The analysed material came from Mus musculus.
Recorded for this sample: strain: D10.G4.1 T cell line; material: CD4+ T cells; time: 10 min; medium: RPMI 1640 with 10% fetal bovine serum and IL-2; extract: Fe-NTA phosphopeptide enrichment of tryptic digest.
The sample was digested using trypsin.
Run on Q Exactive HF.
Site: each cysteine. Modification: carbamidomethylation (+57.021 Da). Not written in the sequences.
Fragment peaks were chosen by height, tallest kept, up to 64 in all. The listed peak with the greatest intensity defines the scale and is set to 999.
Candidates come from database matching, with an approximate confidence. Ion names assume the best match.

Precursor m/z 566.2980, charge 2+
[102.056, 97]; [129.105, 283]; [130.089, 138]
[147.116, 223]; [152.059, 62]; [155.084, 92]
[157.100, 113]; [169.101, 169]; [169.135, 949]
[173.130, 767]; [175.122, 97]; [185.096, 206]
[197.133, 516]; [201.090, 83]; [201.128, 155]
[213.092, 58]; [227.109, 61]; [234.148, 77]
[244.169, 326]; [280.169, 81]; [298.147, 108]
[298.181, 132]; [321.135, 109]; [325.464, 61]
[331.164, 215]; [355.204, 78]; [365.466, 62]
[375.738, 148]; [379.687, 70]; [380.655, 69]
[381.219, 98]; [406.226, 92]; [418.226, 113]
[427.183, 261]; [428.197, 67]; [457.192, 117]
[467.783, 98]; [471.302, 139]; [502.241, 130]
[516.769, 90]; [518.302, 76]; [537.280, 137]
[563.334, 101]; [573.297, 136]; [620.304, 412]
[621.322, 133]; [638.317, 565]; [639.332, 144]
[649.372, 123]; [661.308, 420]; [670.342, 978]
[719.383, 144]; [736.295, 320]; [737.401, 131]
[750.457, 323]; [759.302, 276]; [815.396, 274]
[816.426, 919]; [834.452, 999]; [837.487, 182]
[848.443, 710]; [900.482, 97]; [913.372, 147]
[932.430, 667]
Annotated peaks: y(1) +K (147.116) | y(2) +P (244.169) | y(7) (737.401) | y(8) +P (834.452) | b(2) +AE (201.090) | b(3) +P (298.147) | b(6) +PPQ (620.304) | y(1)-H2O (129.105) | y(1)-NH3 (130.089) | imm(E) (102.056)
Likeliest peptide: AEPPPQGNPPK (90%)
Mods: none; Chemical formula: C50H78N14O16; Mass error: +8.3 ppm; Intensity explained: 18%; Bond coverage: 6 of 10; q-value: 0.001; Protein: Insulin receptor substrate-3 (Irs3, O54718); Precursor neutral mass: 1130.581 Da